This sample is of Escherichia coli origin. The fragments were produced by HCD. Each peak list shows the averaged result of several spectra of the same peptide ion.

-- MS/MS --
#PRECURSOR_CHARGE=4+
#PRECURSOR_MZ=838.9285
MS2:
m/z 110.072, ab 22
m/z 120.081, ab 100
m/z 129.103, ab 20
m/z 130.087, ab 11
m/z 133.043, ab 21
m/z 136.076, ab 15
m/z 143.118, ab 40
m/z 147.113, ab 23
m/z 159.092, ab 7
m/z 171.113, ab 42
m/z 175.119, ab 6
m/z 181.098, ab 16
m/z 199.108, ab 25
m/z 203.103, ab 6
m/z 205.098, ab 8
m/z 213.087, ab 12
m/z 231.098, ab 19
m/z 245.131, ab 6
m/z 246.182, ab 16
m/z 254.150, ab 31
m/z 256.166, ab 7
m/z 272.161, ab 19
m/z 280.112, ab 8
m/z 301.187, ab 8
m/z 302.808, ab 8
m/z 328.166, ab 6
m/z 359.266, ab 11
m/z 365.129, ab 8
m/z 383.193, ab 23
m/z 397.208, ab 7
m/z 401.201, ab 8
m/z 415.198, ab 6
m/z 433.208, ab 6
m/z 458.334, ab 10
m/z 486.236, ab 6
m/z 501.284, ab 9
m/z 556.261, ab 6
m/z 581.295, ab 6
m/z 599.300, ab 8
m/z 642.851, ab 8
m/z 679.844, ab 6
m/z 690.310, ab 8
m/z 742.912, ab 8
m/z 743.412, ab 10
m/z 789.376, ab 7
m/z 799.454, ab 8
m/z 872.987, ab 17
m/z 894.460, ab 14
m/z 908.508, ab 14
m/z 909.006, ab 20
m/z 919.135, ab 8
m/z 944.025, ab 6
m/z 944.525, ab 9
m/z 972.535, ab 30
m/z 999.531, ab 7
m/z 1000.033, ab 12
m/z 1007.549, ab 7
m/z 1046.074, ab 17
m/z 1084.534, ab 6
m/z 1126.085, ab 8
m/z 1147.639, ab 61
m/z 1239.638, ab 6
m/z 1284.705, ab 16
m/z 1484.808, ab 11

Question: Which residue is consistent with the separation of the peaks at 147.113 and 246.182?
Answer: The distance between the peaks is 99.069, which fits the residue mass of valine (V), 99.068.

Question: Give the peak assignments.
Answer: [(147.113, "y1 +K"), (246.182, "y2 +V"), (359.266, "y3 +L"), (458.334, "y4 +V"), (1147.639, "y10"), (1284.705, "y11 +H"), (642.851, "y11++"), (1484.808, "y13 +SL"), (742.912, "y13++"), (799.454, "y14++ +L"), (872.987, "y15++ +F"), (908.508, "y16++ +A"), (944.025, "y17++ +A"), (972.535, "y18++ +G"), (1046.074, "y19++ +F"), (1126.085, "y20++ +C(+57.02)"), (171.113, "b1 +(+57.02)-I"), (272.161, "b2 +T"), (401.201, "b3 +E"), (599.300, "b5 +PT"), (129.103, "y1-H2O"), (130.087, "y1-NH3"), (254.150, "b2-H2O"), (383.193, "b3-H2O"), (581.295, "b5-H2O"), (1084.534, "b10-H2O"), (143.118, "a1"), (181.098, "int. PT-H2O"), (199.108, "int. PT"), (203.103, "int. TE-CO"), (205.098, "int. FG"), (213.087, "int. TE-H2O"), (231.098, "int. TE"), (365.129, "int. C(+57.02)FG"), (397.208, "int. PTPT"), (433.208, "int. PTFS"), (690.310, "int. PTQYAE"), (110.072, "imm H"), (120.081, "imm F"), (133.043, "imm C(cam)"), (136.076, "imm Y"), (743.412, "y13++ M+1"), (909.006, "y16++ M+1"), (944.525, "y17++ M+1")]

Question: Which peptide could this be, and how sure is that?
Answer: (+57.02)-ITEPTPTFSAC(+57.02)FGAAFLSLHPTQYAEVLVK (prob. 0.98)